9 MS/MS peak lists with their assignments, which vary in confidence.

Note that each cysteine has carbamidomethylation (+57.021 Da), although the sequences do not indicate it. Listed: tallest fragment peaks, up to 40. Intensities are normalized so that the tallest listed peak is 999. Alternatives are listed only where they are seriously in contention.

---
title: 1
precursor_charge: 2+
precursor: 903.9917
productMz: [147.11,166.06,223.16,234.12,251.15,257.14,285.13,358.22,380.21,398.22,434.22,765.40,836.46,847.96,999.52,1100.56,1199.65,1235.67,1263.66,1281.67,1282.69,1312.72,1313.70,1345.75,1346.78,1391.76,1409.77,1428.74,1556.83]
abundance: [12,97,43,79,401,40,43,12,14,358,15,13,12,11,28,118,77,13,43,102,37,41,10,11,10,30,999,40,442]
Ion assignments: 147.11 y1 +K, 999.52 y9, 1100.56 y10 +T, 1312.72 y12 +LV, 1409.77 y13 +P, 1556.83 y14 +F, 251.15 b2 +IH, 398.22 b3 +F, 1391.76 y13-H2O, 380.21 b3-H2O, 223.16 a2, 257.14 HF-CO internal, 285.13 HF internal
Shortlist:
  IHFPLVTYAPVISAEK with a sodium ion in place of a proton (+21.982 Da); the site is not settled (fairly confident, 90%)
Precursor neutral mass: 1805.969 Da

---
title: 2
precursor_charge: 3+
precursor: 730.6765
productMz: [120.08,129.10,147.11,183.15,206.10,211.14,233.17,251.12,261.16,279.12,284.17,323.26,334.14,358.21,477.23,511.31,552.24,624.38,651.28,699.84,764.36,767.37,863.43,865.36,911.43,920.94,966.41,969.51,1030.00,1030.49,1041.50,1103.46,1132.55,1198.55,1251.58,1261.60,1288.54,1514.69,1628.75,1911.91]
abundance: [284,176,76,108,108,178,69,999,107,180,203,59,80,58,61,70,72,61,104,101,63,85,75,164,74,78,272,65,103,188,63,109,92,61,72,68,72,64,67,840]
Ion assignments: 147.11 y1 +K, 284.17 y2 +H, 511.31 y4 +VQ, 624.38 y5 +I, 969.51 y8 +SEE, 1132.55 y9 +Y, 1261.60 y10 +E, 699.84 y11++ +H, 863.43 y14++ +LVD, 920.94 y15++ +D, 1911.91 y16 +A, 1030.00 y17++ +F, 279.12 b2 +MF, 129.10 y1-H2O, 251.12 a2, 334.14 FAD internal, 120.08 imm. F
Shortlist:
  MFADLVDHEYSEEIVQHK (confident, 99%)
Chemical formula: C97H144N24O32S
Calculated monoisotopic mass: 2189.0099 Da
Precursor neutral mass: 2189.008 Da
Peptide ends: one end was not made by the enzyme
Stretches of unproven order: L5-D7, S11-E13, V15-Q16

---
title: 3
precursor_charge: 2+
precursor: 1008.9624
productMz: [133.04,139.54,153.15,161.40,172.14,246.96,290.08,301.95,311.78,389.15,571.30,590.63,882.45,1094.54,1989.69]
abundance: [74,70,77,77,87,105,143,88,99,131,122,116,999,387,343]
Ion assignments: 571.30 y4, 882.45 y7 +PDV, 1094.54 y9 +PD, 290.08 CE internal, 133.04 imm. C(cam)
Shortlist:
  LTCEVDGFPDPDVHWTK as its M+1 isotope (tentative, 60%)
Precursor neutral mass: 2015.910 Da (M+1 peak)

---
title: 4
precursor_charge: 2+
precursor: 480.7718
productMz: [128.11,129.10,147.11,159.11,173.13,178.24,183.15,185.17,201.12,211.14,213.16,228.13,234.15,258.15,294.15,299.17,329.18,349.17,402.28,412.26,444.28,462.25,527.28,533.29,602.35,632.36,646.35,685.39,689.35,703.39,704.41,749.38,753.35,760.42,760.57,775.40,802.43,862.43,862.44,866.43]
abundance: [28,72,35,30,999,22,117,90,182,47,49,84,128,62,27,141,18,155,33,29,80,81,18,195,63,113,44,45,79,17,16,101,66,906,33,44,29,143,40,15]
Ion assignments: 147.11 y1 +K, 234.15 y2 +S, 349.17 y3 +D, 462.25 y4 +I, 533.29 y5 +A, 632.36 y6 +V, 760.42 y8 +GA, 201.12 b2 +TV, 258.15 b3 +G, 329.18 b4 +A, 129.10 y1-H2O, 685.39 y7-H2O, 173.13 a2, 228.13 VGA internal, 299.17 GAVA internal
Shortlist:
  TVGAVAIDSK (confident, 99%)
Chemical formula: C41H73N11O15
Calculated monoisotopic mass: 959.5288 Da
Precursor neutral mass: 959.529 Da
Peptide ends: one end was not made by the enzyme
Stretches of unproven order: T1-V2

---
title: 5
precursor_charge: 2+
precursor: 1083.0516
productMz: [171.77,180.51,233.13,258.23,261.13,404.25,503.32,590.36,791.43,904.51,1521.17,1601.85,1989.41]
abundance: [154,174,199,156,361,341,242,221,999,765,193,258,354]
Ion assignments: 404.25 y4, 503.32 y5 +V, 590.36 y6 +S, 791.43 y8 +SN, 904.51 y9 +I, 1601.85 y15, 261.13 b2 +M[Oxidation]L, 233.13 a2
Shortlist:
  M[Oxidation]LSSQNDQLQVISNSVGSLK as its M+1 isotope (fairly confident, 90%)
Chemical formula: C89H154N26O34S
Calculated monoisotopic mass: 2163.0841 Da
Precursor neutral mass: 2164.089 Da (M+1 peak)
Stretches of unproven order: M1-L2, S3-Q5, N6-V11, S13-N14, G17-K20

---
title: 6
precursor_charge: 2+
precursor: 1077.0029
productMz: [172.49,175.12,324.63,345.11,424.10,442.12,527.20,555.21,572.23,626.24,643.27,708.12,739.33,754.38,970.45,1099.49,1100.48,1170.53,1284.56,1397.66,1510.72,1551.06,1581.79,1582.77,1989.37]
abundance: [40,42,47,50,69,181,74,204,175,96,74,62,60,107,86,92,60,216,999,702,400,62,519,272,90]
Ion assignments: 175.12 y1 +R, 754.38 y6, 970.45 y8 +TD, 1099.49 y9 +E, 1170.53 y10 +A, 1284.56 y11 +N, 1397.66 y12 +I, 1510.72 y13 +L, 1581.79 y14 +A, 345.11 b4, 572.23 b6 +NI, 643.27 b7 +A, 442.12 b5-NH3, 555.21 b6-NH3, 626.24 b7-NH3, 739.33 b8-NH3
Shortlist:
  N[Deamidated]GGDNIALINAETDESVTYR (leaning, 80%)
Precursor neutral mass: 2151.991 Da

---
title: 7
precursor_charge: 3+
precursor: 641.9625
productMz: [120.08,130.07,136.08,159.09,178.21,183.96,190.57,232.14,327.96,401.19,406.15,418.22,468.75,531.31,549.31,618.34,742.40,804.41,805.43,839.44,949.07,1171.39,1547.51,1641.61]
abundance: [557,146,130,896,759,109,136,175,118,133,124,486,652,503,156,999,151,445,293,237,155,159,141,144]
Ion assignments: 232.14 y2 +GR, 418.22 y3 +W, 531.31 y4 +L, 618.34 y5 +S, 804.41 y6 +W, 401.19 y3-NH3, 159.09 imm. W
Shortlist:
  VSTSSN[Deamidated]GEEDLWSLWGR (fairly confident, 90%)
Chemical formula: C83H122N22O31
Calculated monoisotopic mass: 1922.8646 Da
Precursor neutral mass: 1922.866 Da
Stretches of unproven order: V1-L11, G16-R17

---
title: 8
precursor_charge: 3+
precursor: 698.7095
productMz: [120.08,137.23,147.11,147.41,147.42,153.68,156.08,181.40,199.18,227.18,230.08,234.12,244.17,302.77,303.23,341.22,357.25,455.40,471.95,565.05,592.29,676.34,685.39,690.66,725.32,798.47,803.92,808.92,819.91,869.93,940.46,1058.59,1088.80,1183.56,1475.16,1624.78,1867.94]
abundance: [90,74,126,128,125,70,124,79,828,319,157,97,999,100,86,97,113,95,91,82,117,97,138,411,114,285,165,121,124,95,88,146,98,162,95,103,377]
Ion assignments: 147.11 y1 +K, 244.17 y2 +P, 357.25 y3 +L, 685.39 y6 +NN[Deamidated]V, 798.47 y7 +L, 803.92 y15++, 1867.94 y17 +NF, 227.18 b2 +LI, 341.22 b3 +N, 1183.56 b11, 592.29 b11++, 819.91 b15++, 199.18 a2, 230.08 NN[Deamidated] internal, 120.08 imm. F
Shortlist:
  LINFGGHGYSHILNN[Deamidated]VLPK (leaning, 65%)
  LINFGGHGYSHILN[Deamidated]NVLPK (doubtful, 30%)
Precursor neutral mass: 2093.107 Da

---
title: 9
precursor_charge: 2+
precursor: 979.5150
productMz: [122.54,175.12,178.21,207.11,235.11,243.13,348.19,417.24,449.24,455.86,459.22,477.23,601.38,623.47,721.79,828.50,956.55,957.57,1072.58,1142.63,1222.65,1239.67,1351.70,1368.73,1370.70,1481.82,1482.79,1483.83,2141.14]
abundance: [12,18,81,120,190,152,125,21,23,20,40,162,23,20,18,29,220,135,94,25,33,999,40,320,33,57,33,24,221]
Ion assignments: 175.12 y1 +R, 417.24 y3 +LE, 828.50 y7, 956.55 y8 +Q, 1142.63 y10 +AN[Deamidated], 1239.67 y11 +P, 1368.73 y12 +E, 1481.82 y13 +I, 235.11 b2 +SF, 348.19 b3 +L, 477.23 b4 +E, 1222.65 y11-NH3, 1351.70 y12-NH3, 459.22 b4-H2O, 207.11 a2, 449.24 a4, 243.13 LE internal
Shortlist:
  SFLEIEPAN[Deamidated]QQVLALER (confident, 98%)
Chemical formula: C87H140N22O29
Calculated monoisotopic mass: 1957.0157 Da
Precursor neutral mass: 1957.015 Da
Stretches of unproven order: S1-F2, A8-N9, Q11-A14, L15-E16

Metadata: Organisms in this study: Spodoptera frugiperda and Trichoplusia ni. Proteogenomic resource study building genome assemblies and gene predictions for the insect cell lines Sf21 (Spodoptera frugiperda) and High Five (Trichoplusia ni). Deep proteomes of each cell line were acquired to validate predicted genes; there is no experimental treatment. Enzyme: trypsin. The peak lists were processed by MaxQuant, which moves fragments of known charge to their 1+ m/z.